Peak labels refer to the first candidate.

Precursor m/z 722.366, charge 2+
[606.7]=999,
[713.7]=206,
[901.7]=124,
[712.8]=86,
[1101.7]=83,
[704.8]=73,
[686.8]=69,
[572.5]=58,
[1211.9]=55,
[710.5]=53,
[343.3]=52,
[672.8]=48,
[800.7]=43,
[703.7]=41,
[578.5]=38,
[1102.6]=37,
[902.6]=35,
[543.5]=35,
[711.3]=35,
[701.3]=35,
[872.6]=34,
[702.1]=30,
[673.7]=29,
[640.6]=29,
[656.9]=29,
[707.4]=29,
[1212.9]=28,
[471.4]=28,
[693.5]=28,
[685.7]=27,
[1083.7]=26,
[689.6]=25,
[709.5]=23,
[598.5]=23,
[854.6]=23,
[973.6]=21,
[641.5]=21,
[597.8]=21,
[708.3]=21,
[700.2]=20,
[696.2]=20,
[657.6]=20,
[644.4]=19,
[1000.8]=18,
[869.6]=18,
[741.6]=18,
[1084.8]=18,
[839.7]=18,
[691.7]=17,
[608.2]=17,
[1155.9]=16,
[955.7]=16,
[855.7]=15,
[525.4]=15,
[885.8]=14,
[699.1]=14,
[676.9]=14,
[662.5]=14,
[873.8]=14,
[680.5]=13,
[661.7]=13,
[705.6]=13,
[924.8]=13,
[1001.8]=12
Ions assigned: y11 2+ = 606.7 | precursor-H2O 2+ = 713.7 | y8 = 901.7 | b10 = 1101.7 | y5 = 572.5 | y11 = 1211.9 | y7 = 800.7 | b10 isotope = 1102.6 | y8 isotope = 902.6 | b5 = 543.5 | b8 = 872.6 | y11 isotope = 1212.9 | y4 = 471.4 | y6 = 685.7 | b10-H2O = 1083.7 | b8-H2O = 854.6 | b9 = 973.6 | b8-H2O isotope = 855.7
Proposed peptide: MTPNVTDITQPAR
Confidence in the match: very high, 99%
Close rivals: none close
PTMs: none
Elemental formula: C60H102N18O21S
Backbone bonds with an ion: 7 of 12
Species: Selaginella moellendorffii
Order taken from the database: M1-T2, P3-V5, P11-R13

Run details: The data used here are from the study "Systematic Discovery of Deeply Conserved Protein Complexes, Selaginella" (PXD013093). The specimen is from Selaginella moellendorffii. Recorded for this sample: run type: fraction series; material: green tissue; extract: native protein extract, size exclusion chromatography; fraction: SEC fraction 23. Protease: trypsin. What were the spectra measured on? Orbitrap Fusion Lumos. Fragment tolerance: 0.5 m/z.